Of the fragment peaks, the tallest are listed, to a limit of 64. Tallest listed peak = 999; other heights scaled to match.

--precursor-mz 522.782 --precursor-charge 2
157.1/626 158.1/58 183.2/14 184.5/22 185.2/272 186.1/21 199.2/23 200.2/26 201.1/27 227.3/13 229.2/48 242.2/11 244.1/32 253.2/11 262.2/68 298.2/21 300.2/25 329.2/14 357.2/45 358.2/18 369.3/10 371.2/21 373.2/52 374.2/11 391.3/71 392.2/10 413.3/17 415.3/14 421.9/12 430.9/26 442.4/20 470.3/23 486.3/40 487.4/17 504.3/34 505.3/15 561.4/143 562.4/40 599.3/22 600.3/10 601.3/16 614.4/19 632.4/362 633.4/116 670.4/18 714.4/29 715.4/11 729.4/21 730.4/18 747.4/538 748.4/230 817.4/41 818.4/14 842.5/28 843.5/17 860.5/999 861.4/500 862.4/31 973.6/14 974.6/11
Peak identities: 157.1: a2 | 185.2: b2 | 244.1: y2-H2O | 262.2: y2 | 298.2: b3 | 373.2: y3-H2O | 391.3: y3 | 392.2: y3 iso1 | 430.9: y8²⁺ | 486.3: y4-H2O | 504.3: y4 | 505.3: y4 iso1 | 561.4: y5 | 562.4: y5 iso1 | 632.4: y6 | 633.4: y6 iso1 | 729.4: y7-H2O | 747.4: y7 | 748.4: y7 iso1 | 842.5: y8-H2O | 860.5: y8 | 861.4: y8 iso1
Hits: {"AILDAGLEDK": "very strong, 99%"}
Mods: none; Molecular formula: C45H77N11O17; Calculated mass: 1043.5499 Da; Matched intensity: 84%; Backbone bonds with an ion: 7 of 9

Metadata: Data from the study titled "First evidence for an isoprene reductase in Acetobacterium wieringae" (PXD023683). The sample: organism: enrichment culture (Acetobacterium wieringae and Comamonas sp.); material: cells; medium: H2/bicarbonate minimal medium; treatment: no isoprene; time: 10 days. Protease used: trypsin. Run on Orbitrap Fusion Lumos, fragmented with HCD. Fragment m/z values are accurate only to about 0.5.